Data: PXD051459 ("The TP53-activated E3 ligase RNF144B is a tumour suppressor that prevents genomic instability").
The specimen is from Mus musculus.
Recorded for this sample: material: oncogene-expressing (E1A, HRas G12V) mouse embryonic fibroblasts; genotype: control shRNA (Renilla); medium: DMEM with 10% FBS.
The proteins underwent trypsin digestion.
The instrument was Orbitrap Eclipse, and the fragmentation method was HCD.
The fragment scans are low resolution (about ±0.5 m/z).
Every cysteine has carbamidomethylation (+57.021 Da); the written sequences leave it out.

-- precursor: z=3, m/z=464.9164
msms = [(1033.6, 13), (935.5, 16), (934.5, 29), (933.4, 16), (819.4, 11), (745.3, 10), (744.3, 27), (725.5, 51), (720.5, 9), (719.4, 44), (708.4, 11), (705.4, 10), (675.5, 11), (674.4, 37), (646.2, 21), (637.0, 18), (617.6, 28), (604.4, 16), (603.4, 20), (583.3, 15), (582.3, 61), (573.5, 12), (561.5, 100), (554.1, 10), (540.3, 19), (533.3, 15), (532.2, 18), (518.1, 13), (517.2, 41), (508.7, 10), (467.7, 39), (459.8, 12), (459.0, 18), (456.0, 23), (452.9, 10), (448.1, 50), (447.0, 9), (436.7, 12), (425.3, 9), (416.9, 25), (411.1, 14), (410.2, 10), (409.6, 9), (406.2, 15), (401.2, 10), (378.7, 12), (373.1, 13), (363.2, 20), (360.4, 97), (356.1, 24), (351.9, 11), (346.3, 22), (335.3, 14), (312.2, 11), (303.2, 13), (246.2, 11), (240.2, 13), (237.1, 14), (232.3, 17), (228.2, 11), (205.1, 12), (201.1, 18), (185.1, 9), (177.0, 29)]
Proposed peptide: RAQPEHIISEGR (very high, 99%)
Modifications: none; Formula: C58H97N21O19; Calculated mass: 1391.7270 Da; Bonds covered: 8 of 11; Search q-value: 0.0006; Source protein: 3-mercaptopyruvate sulfurtransferase (Mpst, Q99J99); Residues: 282-293; Measured neutral mass: 1391.727 Da; Order not shown by the fragments: R1-A2, P4-E5, G11-R12
Ion assignments: b2 (228.2); y2 (232.3); b3 (356.1); b6++ (360.4); y7++ (406.2); b7++ (416.9); a4 (425.3); y4 (448.1); precursor-H2O+++ (459.0); b9++ (517.2); y5 (561.5); b5 (582.3); y6 (674.4); y6 M+1 (675.5); b6 (719.4); b6 M+1 (720.5)